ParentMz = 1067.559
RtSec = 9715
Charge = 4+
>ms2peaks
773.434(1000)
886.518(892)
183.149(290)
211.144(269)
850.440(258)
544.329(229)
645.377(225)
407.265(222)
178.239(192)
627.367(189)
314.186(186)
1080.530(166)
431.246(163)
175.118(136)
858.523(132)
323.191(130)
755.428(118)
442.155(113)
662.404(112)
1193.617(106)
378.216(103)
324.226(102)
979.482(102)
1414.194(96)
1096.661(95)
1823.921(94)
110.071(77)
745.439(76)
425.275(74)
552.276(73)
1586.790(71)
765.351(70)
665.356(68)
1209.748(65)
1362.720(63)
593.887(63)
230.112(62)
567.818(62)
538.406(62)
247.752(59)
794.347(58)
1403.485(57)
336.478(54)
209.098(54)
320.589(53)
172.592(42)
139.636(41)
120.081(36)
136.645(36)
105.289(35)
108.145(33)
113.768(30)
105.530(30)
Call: [TMT6plex]-GGSITQIPILTMPNDDITHPIPDLTGFITEGQIYVDR 90%
PTMs: a TMT 6/10/11-plex tag on the N-terminus
Elemental formula: C188[13C]4H305N46[15N]O60S
Calculated monoisotopic mass: 4266.2085 Da
Explained intensity: 72%
Cleavages seen: 15 of 36
Protein: Vacuolar proton pump subunit B (ATP6V1B1, A0ABI7XNK7)
Protein positions: 339-375
Taxon: Felis catus
Order not fixed by the main ion series: G1-S3, P8-I9, T11-I21, P22-F27, G31-Q32, Y34-D36
Explained peaks: 110.071 [Imm-H], 120.081 [Imm-F], 175.118 [y1], 183.149 [int IP-CO], 211.144 [int IP], 230.112 [int TQ], 324.226 [int IPI], 425.275 [int PILT], 431.246 [b3], 442.155 [int PNDD], 544.329 [b4], 552.276 [y4], 627.367 [b5-H2O], 645.377 [b5], 665.356 [y5], 745.439 [a6], 755.428 [b6-H2O], 773.434 [b6], 850.440 [y7], 858.523 [a7], 886.518 [b7], 979.482 [y8], 1080.530 [y9], 1096.661 [b9], 1193.617 [y10], 1209.748 [b10], 1823.921 [y16]

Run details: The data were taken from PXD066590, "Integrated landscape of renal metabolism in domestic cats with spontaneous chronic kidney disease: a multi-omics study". Sample from Felis catus. Digest: trypsin. Mass spectrometer used: Orbitrap Fusion Lumos.